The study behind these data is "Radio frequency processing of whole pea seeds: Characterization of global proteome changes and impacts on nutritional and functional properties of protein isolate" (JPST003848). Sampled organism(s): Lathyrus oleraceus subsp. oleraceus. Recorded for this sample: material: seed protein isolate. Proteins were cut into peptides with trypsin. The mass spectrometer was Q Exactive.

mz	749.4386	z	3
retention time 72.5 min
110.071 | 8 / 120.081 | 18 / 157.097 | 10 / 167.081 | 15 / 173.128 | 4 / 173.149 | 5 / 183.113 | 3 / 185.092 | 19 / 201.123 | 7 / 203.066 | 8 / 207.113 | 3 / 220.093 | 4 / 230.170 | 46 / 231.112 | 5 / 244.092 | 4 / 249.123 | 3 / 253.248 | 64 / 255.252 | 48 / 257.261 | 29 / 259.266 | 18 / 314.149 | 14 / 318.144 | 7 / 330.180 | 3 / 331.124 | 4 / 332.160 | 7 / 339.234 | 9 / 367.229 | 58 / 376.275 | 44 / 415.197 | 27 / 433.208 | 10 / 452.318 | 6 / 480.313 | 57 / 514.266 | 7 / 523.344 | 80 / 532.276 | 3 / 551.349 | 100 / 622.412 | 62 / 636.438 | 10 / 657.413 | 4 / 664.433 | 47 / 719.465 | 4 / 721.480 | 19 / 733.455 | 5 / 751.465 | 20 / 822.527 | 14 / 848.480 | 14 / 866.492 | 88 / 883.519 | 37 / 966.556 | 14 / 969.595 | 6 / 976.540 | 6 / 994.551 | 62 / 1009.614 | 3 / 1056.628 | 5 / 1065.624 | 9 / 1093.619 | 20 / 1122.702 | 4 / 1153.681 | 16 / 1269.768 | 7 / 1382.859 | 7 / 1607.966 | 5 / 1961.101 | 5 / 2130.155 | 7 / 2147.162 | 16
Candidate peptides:
#1 (tmt)-HLALSDQVPSFTVVFK(tmt) (0.99)
Mods: a TMT 6/10/11-plex tag on the N-terminus and a TMT 6/10/11-plex tag on K16
Chemical formula: C100[13C]8H170N22[15N]2O27
Precursor mass error: +2.8 ppm
Share of listed intensity explained: 75%
Backbone bonds with an ion: 15 of 15
Source protein: Uncharacterized protein (KIW84_013360, A0A9D5BK51)
Protein positions: 188-203
Organism: Pisum sativum
Peak assignments:
- b3, 551.349
- b6, 866.492
- y2, 523.344
- b7, 994.551
- y3, 622.412
- b1, 367.229
- b2, 480.313
- b4, 664.433
- whole tag, 230.170
- y1, 376.275
- b8, 1093.619
- b5, 751.465
- y4, 721.480
- int(PS), 185.092
- immonium F, 120.081
- y8, 1153.681
- int(PS-H2O), 167.081
- y5, 822.527
- a7, 966.556
- y13++, 848.480
- int(PSF-H2O), 314.149
- int(PSFT), 433.208
- int(PS-CO), 157.097
- a4, 636.438
- a8, 1065.624
- a1, 339.234
- int(SD), 203.066
- immonium H, 110.071
- int(LS), 201.123
- int(PSF), 332.160
- y6, 969.595
- a2, 452.318
- b7-H2O, 976.540
- b5-H2O, 733.455
- y7, 1056.628
- int(FT-H2O), 231.112
- int(DQ), 244.092
- int(SDQ), 331.124
- int(LS-CO), 173.128
- int(PSFTV), 532.276
- int(LS-H2O), 183.113
- int(FT), 249.123